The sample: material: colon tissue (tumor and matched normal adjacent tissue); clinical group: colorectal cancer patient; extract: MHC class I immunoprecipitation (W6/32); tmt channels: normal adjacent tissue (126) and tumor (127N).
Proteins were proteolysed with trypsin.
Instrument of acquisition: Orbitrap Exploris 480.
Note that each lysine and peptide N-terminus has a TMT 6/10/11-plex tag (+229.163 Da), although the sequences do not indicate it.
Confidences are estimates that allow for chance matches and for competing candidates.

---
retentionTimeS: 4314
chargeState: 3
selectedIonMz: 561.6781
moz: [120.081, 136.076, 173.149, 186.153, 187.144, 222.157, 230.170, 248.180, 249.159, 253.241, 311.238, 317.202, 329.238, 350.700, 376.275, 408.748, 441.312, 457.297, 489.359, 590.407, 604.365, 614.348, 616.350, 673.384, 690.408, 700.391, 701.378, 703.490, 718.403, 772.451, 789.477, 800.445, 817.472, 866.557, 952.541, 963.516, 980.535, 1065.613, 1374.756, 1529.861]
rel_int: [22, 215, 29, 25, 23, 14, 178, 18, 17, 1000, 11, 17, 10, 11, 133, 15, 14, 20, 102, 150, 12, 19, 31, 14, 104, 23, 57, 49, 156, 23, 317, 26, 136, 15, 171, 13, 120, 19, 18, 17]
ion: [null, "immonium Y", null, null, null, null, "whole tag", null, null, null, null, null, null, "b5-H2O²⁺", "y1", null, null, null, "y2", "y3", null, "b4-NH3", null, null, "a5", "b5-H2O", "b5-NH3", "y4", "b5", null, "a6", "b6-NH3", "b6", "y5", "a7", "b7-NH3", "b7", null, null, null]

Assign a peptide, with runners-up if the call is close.
RTSGSVYITLK - 0.99

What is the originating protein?
Signal recognition particle 14 kDa protein (SRP14, P37108), residues 21 to 31.

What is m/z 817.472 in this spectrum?
Ion b6 is the peak at m/z 817.472: the first 6 residues (RTSGSV), charge 1+.

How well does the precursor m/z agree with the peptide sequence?
m/z (calc) = 561.6784; error = -0.5 ppm.